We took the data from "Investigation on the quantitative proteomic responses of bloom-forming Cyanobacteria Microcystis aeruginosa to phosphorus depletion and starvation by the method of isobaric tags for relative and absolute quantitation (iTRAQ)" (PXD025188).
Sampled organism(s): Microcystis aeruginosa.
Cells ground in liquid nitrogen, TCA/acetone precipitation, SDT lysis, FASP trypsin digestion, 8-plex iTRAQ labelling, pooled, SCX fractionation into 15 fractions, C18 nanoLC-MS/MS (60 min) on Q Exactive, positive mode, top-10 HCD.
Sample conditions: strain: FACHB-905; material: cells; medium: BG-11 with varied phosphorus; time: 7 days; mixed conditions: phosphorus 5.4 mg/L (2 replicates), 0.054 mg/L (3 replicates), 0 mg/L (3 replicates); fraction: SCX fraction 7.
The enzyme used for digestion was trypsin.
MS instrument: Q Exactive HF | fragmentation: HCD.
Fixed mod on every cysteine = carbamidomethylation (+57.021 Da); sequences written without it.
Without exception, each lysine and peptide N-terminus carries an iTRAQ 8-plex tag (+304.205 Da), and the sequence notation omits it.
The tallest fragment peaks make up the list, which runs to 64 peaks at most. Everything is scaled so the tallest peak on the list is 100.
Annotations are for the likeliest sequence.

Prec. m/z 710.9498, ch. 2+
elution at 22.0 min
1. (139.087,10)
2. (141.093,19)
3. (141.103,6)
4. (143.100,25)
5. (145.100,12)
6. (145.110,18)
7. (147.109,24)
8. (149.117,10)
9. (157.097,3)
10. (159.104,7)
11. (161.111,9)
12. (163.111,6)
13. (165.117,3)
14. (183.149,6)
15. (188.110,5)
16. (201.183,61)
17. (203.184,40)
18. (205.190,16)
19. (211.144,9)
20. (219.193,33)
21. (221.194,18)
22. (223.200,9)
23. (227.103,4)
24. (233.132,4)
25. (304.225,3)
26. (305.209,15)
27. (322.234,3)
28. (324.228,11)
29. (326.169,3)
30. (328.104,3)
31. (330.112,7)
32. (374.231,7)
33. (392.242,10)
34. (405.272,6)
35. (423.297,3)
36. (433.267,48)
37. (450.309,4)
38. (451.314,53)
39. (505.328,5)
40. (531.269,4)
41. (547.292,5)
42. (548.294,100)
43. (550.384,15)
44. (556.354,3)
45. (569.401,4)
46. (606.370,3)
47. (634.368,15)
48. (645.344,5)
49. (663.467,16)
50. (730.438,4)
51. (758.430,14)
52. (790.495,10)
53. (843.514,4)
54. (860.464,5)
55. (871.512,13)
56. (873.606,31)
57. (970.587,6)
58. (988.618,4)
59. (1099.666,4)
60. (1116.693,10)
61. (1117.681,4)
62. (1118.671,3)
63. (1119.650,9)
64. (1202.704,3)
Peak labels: 305.21 (cleaved tag), 324.23 (PIL internal), 326.17 (DPI internal), 405.27 (a1), 423.30 (PILV internal), 433.27 (b1), 451.31 (y1), 531.27 (b2-NH3), 548.29 (b2), 550.38 (y2), 645.34 (b3), 663.47 (y3), 730.44 (a4), 758.43 (b4), 843.51 (a5), 871.51 (b5), 873.61 (y5), 970.59 (b6), 988.62 (y6)
Leading candidate: QDPILVK [almost certain]
Modified residues: only the fixed ones; Elemental formula: C51[13C]14H113N15[15N]2O17; Monoisotopic mass: 1419.8911 Da; Mass error: -4.2 ppm; Intensity explained: 43%; Cleavages seen: 6 of 6; Measured neutral mass: 1419.885 Da; Residues whose order the peaks leave open: none